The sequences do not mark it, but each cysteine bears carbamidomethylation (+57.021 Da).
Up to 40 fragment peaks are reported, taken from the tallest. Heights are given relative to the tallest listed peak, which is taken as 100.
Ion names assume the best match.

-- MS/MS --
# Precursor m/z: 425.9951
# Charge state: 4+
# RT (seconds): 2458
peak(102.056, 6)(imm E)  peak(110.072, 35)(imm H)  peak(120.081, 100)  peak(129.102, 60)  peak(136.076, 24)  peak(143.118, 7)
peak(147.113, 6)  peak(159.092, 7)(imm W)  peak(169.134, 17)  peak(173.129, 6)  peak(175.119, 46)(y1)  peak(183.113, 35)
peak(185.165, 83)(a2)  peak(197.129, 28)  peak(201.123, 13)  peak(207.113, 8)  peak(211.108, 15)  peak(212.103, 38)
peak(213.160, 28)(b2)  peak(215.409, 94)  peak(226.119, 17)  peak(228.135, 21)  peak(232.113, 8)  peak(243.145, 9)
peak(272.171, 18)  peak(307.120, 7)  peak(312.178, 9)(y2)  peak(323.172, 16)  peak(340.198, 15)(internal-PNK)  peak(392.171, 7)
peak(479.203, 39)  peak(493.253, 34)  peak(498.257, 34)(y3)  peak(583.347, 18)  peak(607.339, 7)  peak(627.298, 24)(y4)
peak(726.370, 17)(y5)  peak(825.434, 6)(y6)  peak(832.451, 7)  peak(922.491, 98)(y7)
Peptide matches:
1. IVLNPNKPVVEWHR (prob. 0.99)
Modifications: none
Formula: C79H125N23O19
Calculated monoisotopic mass: 1699.9522 Da
Intensity explained: 38%
Cleavages seen: 8 of 13
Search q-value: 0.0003
Observed mass: 1699.951 Da
Order taken from the database: I1-V2, L3-K7

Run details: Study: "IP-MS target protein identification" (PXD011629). The sample: material: SDS-PAGE gel band of immunoprecipitate; treatment: immunoprecipitation with monoclonal antibody; extract: antibody pull-down, in-gel digest. Peptides were produced with trypsin as the protease. Note that fragmentation was by HCD.